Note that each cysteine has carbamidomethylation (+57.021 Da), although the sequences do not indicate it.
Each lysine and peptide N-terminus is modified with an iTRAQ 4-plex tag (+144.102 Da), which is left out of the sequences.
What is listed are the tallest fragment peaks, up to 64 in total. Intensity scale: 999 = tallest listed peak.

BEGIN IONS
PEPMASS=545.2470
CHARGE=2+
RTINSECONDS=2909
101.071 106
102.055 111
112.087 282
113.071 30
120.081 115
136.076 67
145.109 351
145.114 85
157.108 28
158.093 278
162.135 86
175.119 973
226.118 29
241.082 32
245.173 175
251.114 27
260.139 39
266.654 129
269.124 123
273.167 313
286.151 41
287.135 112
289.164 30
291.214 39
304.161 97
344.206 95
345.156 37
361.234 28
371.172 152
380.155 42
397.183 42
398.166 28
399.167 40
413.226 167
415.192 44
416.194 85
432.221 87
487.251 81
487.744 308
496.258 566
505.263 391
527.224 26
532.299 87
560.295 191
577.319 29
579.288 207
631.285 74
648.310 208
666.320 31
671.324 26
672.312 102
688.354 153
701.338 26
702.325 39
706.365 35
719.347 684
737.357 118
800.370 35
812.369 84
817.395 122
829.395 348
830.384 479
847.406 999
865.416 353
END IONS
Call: QAS[Phospho]FQER, 99%
Molecular formula: C40[13C]3H69N13[15N]O17P; Monoisotopic mass: 1088.4774 Da; Matched intensity: 53%; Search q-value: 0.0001; Precursor neutral mass: 1088.479 Da; Order not fixed by the main ion series: none
Peak assignments: imm Q (101.071), imm E (102.055), imm R-17 (112.087), imm F (120.081), cleaved tag (145.109), y1-18 (157.108), y1-17 (158.093), y1 (175.119), a1 (245.173), b1 (273.167), y2-18 (286.151), y2-17 (287.135), y2 (304.161), b2 (344.206), b3-98 (413.226), y3-17 (415.192), y3 (432.221), precursor-98^2 (496.258), b4-98 (560.295), y4 (579.288), y5-98 (648.310), b5-98 (688.354), y6-98 (719.347), b6-98 (817.395)

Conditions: The sample was taken from Mus musculus. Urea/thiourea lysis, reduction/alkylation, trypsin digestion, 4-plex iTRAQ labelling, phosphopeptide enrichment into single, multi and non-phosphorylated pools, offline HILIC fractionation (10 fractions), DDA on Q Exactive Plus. The sample: material: primary astrocytes; extract: singly phosphorylated peptides; fraction: 2. Peptides were generated by digestion with trypsin.